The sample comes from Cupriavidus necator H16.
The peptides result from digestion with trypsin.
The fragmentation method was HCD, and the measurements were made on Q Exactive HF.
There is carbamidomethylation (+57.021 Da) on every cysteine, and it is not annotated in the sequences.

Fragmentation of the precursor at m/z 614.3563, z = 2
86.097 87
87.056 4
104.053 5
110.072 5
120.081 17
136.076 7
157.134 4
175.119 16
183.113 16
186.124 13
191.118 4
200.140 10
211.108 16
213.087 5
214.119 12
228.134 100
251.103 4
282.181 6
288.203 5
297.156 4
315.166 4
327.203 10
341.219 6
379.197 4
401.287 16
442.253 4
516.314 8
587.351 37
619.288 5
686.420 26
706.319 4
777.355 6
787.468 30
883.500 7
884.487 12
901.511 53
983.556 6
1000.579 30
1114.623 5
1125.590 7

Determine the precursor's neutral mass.
A neutral mass of 1226.698 Da follows from (m/z − 1.00728) × 2.

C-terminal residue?
The residue is arginine (R).

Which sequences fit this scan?
LNVNTVADLLR [0.99]

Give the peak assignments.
{"imm(L/I)": 86.097, "imm(N)": 87.056, "y1": 175.119, "NV-CO internal": 186.124, "a2": 200.140, "b2-NH3": 211.108, "NV internal": 214.119, "b2": 228.134, "y2": 288.203, "VNT-H2O internal": 297.156, "VNT internal": 315.166, "b3": 327.203, "y3": 401.287, "y8-H2O++": 442.253, "y4": 516.314, "y5": 587.351, "y6": 686.420, "y7": 787.468, "y8-H2O": 883.500, "y8-NH3": 884.487, "y8": 901.511, "y9-NH3": 983.556, "y9": 1000.579, "y10": 1114.623}